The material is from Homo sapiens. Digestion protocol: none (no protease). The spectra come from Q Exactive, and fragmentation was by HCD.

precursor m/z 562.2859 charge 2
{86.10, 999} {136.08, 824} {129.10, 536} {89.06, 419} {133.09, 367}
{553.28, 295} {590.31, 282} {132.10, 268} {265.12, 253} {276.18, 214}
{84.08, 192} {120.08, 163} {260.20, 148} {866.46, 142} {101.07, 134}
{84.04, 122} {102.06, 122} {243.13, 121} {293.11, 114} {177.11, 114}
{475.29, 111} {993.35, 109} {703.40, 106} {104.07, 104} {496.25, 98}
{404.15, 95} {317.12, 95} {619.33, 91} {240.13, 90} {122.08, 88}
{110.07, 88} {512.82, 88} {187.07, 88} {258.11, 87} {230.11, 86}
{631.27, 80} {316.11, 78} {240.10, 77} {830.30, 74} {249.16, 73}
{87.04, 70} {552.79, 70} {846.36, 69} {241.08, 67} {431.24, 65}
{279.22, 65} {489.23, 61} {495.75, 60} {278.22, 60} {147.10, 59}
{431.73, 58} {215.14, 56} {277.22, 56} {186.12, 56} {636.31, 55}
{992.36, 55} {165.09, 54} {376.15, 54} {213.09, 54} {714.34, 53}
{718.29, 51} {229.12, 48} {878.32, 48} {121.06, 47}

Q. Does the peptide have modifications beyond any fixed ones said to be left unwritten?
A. The answer is no.

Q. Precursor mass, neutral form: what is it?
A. 1122.557 Da, found by subtracting 1.00728 from the m/z and multiplying the difference by 2.

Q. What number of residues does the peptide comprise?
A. 9 amino acid residues.

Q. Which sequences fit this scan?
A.
#1 QEYIDSQKL [0.99]

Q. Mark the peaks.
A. 84.04 -> imm(E-H2O) | 84.08 -> imm(K-NH3) | 86.10 -> imm(L/I) | 101.07 -> a1 | 102.06 -> imm(E) | 132.10 -> y1 | 136.08 -> imm(Y) | 229.12 -> int(ID) | 230.11 -> a2 | 240.10 -> b2-H2O | 241.08 -> b2-NH3 | 258.11 -> b2 | 260.20 -> y2 | 265.12 -> int(EY-CO) | 293.11 -> int(EY) | 404.15 -> b3-NH3 | 475.29 -> y4 | 553.28 -> precursor-H2O++ | 590.31 -> y5 | 631.27 -> b5-H2O | 703.40 -> y6 | 846.36 -> b7-H2O | 866.46 -> y7

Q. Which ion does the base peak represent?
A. The signal at m/z 86.10 corresponds to imm(L/I), namely the immonium ion of leucine or isoleucine.

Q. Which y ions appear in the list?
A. y1, y2, y4, y5, y6 and y7.